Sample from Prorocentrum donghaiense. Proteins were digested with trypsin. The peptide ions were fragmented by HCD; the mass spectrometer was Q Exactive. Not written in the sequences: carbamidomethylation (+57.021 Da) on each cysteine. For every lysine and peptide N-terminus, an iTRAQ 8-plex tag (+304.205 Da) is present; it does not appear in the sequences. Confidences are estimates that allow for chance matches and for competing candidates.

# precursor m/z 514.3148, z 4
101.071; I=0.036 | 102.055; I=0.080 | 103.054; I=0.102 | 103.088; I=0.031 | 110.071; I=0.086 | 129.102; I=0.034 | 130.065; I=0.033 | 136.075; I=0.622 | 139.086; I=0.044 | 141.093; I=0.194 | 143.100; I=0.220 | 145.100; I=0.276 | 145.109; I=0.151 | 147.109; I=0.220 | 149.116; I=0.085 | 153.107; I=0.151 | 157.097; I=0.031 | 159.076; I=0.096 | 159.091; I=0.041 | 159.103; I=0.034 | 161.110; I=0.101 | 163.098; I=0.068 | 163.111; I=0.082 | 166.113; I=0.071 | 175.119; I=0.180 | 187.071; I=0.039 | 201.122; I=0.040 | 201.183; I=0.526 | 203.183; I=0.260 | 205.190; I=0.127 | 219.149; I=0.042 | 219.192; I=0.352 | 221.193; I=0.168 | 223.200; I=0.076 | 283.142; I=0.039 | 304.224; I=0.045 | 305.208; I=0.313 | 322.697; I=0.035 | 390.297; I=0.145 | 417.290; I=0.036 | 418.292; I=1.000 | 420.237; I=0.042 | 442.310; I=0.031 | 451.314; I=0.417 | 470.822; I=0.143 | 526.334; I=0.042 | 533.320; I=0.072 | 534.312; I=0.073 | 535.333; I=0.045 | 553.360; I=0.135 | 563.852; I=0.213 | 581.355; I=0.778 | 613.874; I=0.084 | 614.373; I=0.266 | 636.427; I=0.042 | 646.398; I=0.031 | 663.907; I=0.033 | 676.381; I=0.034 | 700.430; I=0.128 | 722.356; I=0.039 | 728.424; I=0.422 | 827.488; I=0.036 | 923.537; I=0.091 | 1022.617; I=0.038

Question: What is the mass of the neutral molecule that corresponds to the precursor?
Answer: A neutral mass of 2053.230 Da follows from (m/z − 1.00728) × 4.

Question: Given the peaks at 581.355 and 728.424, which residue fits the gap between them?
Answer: Spacing 147.069 -> phenylalanine (F), residue mass 147.068.

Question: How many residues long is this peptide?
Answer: Its length is 10 residues.

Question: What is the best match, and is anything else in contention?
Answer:
* IYFVTGEGKK, 0.99

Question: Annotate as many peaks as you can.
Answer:
* 102.055 = imm(E)
* 136.075 = imm(Y)
* 159.076 = int(TG)
* 187.071 = int(GE)
* 201.122 = int(VT)
* 305.208 = cleaved tag
* 390.297 = a1
* 418.292 = b1
* 442.310 = y2^2
* 451.314 = y1
* 470.822 = y3^2
* 526.334 = y4-18^2
* 535.333 = y4^2
* 553.360 = a2
* 563.852 = y5^2
* 581.355 = b2
* 614.373 = y6^2
* 663.907 = y7^2
* 700.430 = a3
* 728.424 = b3
* 827.488 = b4

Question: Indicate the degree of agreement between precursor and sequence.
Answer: theoretical_mz=514.3158; error=-1.9 ppm.

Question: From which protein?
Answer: Histidine kinase/HSP90-like ATPase domain-containing protein (PCOR1329_LOCUS72176, A0ABN9X1L7, Prorocentrum cordatum), residues 1004 to 1013 (not unique: other genes encoding it, 2).